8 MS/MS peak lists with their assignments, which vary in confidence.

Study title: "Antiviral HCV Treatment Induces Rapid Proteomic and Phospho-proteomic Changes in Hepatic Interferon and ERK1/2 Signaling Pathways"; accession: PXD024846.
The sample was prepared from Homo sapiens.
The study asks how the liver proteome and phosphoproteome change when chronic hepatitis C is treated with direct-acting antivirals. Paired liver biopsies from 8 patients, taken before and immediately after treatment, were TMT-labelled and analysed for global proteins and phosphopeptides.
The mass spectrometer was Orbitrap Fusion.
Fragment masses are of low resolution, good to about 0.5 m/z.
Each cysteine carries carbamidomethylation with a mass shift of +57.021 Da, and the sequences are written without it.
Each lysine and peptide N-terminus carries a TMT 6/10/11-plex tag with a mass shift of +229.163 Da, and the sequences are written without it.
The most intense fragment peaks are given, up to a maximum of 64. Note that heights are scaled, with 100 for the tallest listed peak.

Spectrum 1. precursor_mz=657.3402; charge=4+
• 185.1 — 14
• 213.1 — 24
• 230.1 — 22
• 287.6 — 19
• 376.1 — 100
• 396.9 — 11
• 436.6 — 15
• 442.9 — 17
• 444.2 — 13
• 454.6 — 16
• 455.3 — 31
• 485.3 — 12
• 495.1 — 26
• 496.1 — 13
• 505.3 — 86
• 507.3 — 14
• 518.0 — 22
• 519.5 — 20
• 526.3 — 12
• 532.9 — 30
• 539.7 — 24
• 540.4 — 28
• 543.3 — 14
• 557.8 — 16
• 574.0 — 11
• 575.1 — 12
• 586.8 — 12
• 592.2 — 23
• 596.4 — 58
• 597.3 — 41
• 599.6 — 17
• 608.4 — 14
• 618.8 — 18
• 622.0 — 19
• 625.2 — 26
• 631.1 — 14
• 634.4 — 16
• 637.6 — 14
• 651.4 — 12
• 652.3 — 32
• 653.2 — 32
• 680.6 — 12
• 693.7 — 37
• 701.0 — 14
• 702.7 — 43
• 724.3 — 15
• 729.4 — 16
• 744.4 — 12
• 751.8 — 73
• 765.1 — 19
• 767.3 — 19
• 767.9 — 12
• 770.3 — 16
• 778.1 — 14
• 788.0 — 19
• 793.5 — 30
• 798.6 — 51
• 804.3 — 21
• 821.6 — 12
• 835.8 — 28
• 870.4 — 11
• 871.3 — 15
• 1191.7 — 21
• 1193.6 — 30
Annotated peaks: 376.1 -> y1 | 444.2 -> b2 | 454.6 -> b6++ | 505.3 -> y2 | 539.7 -> b8-H3PO4++ | 543.3 -> b3 | 596.4 -> b9-H3PO4++ | 634.4 -> y3-H2O | 652.3 -> y3 | 693.7 -> b10++ | 702.7 -> b11-H3PO4++ | 751.8 -> b11++ or b12-H3PO4++ | 767.3 -> y4 | 793.5 -> b5 | 1191.7 -> b9-H3PO4
First choice: TIVLHDTS(ph)LPDVSATDFEK [0.60]; TIVLHDT(ph)SLPDVSATDFEK [0.40]
The doubt is over which residue is modified.
Source protein: Ketohexokinase (KHK, P50053)

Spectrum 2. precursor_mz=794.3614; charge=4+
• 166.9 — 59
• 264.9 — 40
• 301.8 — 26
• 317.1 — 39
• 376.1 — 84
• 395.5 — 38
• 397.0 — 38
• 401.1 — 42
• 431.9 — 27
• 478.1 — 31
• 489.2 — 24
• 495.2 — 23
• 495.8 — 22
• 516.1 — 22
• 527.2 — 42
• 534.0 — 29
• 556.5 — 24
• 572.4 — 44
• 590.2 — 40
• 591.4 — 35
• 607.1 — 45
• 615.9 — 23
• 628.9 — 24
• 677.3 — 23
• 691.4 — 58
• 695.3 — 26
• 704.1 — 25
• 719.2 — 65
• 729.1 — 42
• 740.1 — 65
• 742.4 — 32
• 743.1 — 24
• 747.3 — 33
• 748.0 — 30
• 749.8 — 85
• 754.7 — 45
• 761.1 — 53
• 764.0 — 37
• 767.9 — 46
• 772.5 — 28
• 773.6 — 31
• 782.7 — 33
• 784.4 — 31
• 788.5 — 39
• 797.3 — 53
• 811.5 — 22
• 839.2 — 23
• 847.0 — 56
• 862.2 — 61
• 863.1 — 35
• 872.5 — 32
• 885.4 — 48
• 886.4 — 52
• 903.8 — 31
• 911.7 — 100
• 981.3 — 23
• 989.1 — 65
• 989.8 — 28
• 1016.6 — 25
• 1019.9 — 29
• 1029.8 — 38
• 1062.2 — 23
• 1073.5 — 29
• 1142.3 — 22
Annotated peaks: 317.1 -> b1 | 376.1 -> y1 | 489.2 -> y2 | 590.2 -> y3 | 628.9 -> y9++ | 677.3 -> y10++ | 691.4 -> y4 | 695.3 -> b5 | 788.5 -> y5 | 797.3 -> b13++ | 847.0 -> b14++ | 911.7 -> b15++ | 1062.2 -> b18++
First choice: SPGS(ph)GSQSSGWHEVEPGM(ox)PS(ph)PTTLK [0.85]; S(ph)PGSGSQSSGWHEVEPGM(ox)PS(ph)PTTLK [0.05]
The doubt is over which residue is modified.
Precursor error: -0.6 ppm
Intensity explained: 24%
Cleavages seen: 12 of 24
Source protein: Nuclear factor 1 A-type (NFIA, Q12857)

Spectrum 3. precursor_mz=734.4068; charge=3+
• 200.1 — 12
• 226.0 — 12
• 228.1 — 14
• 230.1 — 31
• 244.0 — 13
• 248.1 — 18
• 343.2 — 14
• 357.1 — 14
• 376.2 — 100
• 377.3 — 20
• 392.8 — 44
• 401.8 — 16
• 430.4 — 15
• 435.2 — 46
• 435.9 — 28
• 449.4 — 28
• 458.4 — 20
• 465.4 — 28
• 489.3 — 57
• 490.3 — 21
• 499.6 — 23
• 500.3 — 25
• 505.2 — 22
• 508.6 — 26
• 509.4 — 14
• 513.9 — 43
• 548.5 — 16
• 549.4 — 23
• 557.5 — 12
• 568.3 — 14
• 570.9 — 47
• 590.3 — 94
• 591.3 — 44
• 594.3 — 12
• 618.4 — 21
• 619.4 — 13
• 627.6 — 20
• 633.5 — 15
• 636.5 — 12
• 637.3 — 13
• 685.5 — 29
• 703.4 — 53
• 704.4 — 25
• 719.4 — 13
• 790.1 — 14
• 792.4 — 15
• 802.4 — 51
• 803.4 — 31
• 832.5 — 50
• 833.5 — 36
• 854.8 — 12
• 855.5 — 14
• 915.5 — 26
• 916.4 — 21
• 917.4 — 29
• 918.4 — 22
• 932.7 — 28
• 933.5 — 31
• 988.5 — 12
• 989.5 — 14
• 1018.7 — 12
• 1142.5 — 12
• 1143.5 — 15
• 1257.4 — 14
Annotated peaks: 343.2 -> b1 | 376.2 -> y1 | 377.3 -> y1 isotope | 430.4 -> b2 | 458.4 -> b7-H3PO4++ | 489.3 -> y2 | 490.3 -> y2 isotope | 590.3 -> y3 | 591.3 -> y3 isotope | 618.4 -> b4 | 636.5 -> b10-H3PO4++ | 685.5 -> b10++ | 703.4 -> y4 | 704.4 -> y4 isotope | 719.4 -> b5 | 792.4 -> y11++ | 802.4 -> b6-H3PO4 | 803.4 -> b6-H3PO4 isotope | 832.5 -> y5 | 915.5 -> b7-H3PO4 | 1142.5 -> b8
First choice: LSTSTT(ph)IENIEITIK [0.70]; LSTST(ph)TIENIEITIK [0.15]; LSTS(ph)TTIENIEITIK [0.05]
The doubt is over which residue is modified.
Source protein: Gamma-adducin (ADD3, Q9UEY8)

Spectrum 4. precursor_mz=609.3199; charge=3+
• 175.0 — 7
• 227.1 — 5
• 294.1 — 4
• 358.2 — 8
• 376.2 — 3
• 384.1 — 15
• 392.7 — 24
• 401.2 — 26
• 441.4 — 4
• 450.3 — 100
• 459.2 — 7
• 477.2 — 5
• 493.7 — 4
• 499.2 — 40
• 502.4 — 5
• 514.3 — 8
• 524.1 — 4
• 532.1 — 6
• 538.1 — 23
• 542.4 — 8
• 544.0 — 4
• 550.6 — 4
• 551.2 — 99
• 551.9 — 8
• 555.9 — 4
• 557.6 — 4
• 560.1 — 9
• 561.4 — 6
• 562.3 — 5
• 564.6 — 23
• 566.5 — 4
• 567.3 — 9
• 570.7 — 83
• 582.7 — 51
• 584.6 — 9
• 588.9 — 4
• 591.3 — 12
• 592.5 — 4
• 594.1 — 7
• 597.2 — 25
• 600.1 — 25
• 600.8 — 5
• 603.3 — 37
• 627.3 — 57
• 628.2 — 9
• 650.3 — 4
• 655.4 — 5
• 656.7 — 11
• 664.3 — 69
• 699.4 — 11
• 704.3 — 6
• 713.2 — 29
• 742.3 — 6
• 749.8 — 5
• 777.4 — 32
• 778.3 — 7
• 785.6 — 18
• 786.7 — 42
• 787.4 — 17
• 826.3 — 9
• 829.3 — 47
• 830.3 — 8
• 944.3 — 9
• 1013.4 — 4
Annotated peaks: 175.0 -> y1 | 294.1 -> b1++ | 358.2 -> b2++ | 384.1 -> y3-NH3 | 392.7 -> b3-H3PO4++ | 401.2 -> y3 | 450.3 -> b4-H3PO4++ | 493.7 -> b5-H3PO4++ | 499.2 -> b4++ | 514.3 -> y4 | 551.2 -> b6-H3PO4++ | 591.3 -> b6-H2O++ | 600.1 -> b6++ | 603.3 -> prec-H2O+++ | 627.3 -> y5 | 628.2 -> y5 isotope | 656.7 -> b7++ | 664.3 -> b8-H3PO4++ | 713.2 -> b8++ or b9-H3PO4++ | 742.3 -> y6 | 777.4 -> b10-H3PO4++ | 826.3 -> b10++ | 829.3 -> y7 | 830.3 -> y7 isotope | 944.3 -> y8 | 1013.4 -> y9-H3PO4
First choice: KQS(ph)DSDLIPER [0.99]
Precursor error: -0.5 ppm
Intensity explained: 61%
Cleavages seen: 9 of 10
Source protein: TBC1 domain family member 14 (TBC1D14, Q9P2M4)

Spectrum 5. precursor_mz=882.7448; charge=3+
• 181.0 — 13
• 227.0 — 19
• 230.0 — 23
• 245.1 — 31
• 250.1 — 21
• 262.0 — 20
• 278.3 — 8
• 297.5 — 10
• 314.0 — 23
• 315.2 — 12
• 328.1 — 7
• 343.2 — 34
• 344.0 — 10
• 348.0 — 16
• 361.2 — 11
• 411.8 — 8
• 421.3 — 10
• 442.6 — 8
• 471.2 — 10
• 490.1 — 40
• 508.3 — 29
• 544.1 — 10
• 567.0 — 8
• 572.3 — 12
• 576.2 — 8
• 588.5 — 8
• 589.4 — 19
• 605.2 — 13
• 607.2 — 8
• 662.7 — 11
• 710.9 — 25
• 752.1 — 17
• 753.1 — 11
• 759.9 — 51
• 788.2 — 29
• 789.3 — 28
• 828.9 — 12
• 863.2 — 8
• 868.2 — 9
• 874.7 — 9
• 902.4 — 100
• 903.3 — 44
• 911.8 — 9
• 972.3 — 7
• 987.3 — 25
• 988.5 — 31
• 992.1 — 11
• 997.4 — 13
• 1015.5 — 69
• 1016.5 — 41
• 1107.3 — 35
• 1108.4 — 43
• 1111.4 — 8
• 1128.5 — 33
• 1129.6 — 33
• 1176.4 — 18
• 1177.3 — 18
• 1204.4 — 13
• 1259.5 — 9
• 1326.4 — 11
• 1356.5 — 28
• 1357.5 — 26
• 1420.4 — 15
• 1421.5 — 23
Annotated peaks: 181.0 -> y3++ | 245.1 -> y2-NH3 | 262.0 -> y2 | 343.2 -> b1 | 361.2 -> y3 | 471.2 -> b2 | 490.1 -> y4 | 508.3 -> b7++ | 572.3 -> b3 | 605.2 -> y5 | 710.9 -> y12-H3PO4++ or y11++ | 752.1 -> y6 | 759.9 -> y12++ | 902.4 -> b6 | 903.3 -> b6 isotope | 972.3 -> b15-H3PO4++ | 987.3 -> y16++ | 997.4 -> b7-H2O | 1015.5 -> b7 | 1016.5 -> b7 isotope | 1107.3 -> y9 | 1111.4 -> b8-NH3 | 1128.5 -> b8 | 1176.4 -> y10-H3PO4 | 1421.5 -> y11
First choice: LQTTDNLLPM(ox)S(ph)PEEFDEVSR [0.99]
Precursor error: -0.3 ppm
Intensity explained: 55%
Cleavages seen: 14 of 19
Source protein: Signal transducer and activator of transcription 1-alpha/beta (STAT1, P42224)

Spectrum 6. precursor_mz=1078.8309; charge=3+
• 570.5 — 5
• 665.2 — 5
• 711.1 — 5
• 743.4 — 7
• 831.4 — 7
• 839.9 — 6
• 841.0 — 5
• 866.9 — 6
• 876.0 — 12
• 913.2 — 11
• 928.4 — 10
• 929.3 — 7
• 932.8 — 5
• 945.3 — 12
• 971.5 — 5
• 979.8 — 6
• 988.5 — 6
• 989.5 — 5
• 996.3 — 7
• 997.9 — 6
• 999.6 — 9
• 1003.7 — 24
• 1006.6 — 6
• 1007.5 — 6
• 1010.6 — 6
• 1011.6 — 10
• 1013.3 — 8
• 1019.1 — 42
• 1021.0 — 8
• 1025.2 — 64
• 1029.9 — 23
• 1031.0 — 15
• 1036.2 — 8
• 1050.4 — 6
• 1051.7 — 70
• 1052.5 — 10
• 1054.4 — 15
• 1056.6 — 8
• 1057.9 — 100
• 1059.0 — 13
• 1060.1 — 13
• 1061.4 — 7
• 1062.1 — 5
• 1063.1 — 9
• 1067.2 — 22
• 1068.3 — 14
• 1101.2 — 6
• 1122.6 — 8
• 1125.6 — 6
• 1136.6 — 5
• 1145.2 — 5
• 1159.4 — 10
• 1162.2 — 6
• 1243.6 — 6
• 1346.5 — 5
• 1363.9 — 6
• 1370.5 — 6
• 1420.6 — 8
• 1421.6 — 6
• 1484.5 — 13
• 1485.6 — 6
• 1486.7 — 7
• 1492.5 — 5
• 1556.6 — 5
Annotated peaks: no assignments
First choice: not identified

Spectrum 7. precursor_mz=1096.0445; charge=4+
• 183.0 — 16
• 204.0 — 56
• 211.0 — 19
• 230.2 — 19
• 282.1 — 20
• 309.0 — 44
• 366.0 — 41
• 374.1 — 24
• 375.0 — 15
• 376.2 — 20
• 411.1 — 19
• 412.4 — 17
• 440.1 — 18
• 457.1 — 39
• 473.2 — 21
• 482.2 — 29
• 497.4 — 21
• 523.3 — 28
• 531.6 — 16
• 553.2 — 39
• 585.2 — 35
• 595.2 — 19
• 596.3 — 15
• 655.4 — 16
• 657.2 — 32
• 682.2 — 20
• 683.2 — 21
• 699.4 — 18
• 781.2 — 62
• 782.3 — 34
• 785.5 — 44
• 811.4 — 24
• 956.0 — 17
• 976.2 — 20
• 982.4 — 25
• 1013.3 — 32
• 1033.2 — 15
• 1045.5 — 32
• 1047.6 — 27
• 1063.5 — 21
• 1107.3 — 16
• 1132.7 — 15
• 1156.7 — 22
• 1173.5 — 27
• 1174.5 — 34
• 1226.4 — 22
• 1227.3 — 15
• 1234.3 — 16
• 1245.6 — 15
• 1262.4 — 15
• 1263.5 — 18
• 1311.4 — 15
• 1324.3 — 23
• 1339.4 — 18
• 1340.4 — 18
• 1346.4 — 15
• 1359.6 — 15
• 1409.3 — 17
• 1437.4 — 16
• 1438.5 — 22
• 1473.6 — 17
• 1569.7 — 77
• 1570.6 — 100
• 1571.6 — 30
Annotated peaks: no assignments
First choice: not identified

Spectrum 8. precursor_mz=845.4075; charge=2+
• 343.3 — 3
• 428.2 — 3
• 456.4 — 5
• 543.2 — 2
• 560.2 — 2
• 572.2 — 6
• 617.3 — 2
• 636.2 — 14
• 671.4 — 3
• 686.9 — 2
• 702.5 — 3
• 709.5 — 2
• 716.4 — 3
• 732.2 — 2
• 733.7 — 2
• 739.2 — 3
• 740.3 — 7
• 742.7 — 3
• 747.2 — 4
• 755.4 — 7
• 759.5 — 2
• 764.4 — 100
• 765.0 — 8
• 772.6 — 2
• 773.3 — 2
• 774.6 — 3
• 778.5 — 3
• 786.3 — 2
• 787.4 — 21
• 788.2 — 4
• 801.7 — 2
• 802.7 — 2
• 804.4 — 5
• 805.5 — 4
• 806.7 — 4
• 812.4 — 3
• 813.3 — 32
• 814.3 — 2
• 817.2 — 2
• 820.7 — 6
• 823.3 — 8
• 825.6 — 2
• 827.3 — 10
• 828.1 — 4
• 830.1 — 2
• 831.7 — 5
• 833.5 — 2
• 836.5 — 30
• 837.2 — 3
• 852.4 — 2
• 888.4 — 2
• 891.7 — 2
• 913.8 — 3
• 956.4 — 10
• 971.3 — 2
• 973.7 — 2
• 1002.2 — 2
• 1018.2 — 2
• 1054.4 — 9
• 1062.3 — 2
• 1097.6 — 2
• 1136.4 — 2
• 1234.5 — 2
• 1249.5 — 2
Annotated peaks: 343.3 -> b1 | 428.2 -> a2 | 456.4 -> b2 | 636.2 -> y5 | 671.4 -> b4 | 740.3 -> b5-H3PO4 | 836.5 -> prec-H2O++ | 852.4 -> y7 | 956.4 -> b7-H3PO4 | 1054.4 -> b7 | 1136.4 -> y10-H3PO4 | 1249.5 -> y11-H3PO4
First choice: ILSQS(ph)TDSLNM(ox)R [0.95]
Precursor error: -0.2 ppm
Intensity explained: 23%
Cleavages seen: 5 of 11
Source protein: Rho guanine nucleotide exchange factor 2 (ARHGEF2, Q92974)